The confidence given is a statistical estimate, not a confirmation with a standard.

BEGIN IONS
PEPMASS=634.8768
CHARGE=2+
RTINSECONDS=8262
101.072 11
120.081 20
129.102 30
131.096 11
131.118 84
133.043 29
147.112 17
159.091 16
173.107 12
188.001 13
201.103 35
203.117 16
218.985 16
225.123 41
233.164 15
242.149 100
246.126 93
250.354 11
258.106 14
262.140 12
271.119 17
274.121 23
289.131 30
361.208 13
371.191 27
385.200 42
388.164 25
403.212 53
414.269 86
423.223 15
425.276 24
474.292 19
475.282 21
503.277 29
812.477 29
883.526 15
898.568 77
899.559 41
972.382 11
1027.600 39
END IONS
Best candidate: LQEPTLIIVDK (very strong)
Calculated mass: 1267.7388 Da
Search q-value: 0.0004
From protein: Uncharacterized protein (LOC112295357, A0A2K1IZW7)
Residues: 393-403
Taxon: Physcomitrium patens
Observed mass: 1267.739 Da
Stretches of unproven order: L1-Q2, P4-I7
Fragment assignments: 242.149 [b(2)], 898.568 [y(8)], 225.123 [b(2)-NH3], 1027.600 [y(9)], 129.102 [y(1)-H2O], 371.191 [b(3)], 425.276 [internal PTLI], 474.292 [y(4)], 147.112 [y(1)], 361.208 [y(3)], 262.140 [y(2)], 101.072 [imm Q]

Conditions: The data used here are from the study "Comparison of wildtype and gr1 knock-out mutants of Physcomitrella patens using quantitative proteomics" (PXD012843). The sample material stems from Physcomitrium patens. Recorded for this sample: material: protonema; treatment: high light; time: 1 h; mixed genotypes: wild type background (plastid roGFP2 sensor line) and gr1 knockout. Peptides were generated by digestion with trypsin. Instrument: Q Exactive (fragmentation by HCD).